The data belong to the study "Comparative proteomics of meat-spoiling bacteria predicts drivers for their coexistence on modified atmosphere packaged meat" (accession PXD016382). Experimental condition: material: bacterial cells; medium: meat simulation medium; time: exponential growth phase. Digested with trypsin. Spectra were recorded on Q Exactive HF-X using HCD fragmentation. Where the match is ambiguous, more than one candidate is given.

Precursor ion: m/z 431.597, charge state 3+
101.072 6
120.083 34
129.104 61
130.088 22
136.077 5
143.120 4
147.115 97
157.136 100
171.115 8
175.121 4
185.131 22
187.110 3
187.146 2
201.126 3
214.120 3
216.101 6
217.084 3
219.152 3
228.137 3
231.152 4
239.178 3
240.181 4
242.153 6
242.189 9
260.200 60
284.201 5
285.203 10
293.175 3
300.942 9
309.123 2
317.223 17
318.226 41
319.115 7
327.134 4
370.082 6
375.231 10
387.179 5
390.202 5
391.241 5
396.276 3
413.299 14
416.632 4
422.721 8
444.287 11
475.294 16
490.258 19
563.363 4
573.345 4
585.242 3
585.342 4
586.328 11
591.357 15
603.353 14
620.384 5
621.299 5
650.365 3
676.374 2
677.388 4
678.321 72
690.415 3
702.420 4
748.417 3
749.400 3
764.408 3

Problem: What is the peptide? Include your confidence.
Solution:
#1 KTTIFVQSQIK (confidence 99%)

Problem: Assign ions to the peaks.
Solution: imm. Q 101.072; imm. F 120.083; y1-H2O 129.104; y1-NH3 130.088; y1 147.115; y2-H2O 242.189; y2 260.200; y5-H2O²⁺ 293.175; b4 444.287; y4 475.294; a5 563.363; b5-H2O 573.345; y5-H2O 585.342; y5-NH3 586.328; b5 591.357; y5 603.353; y6 702.420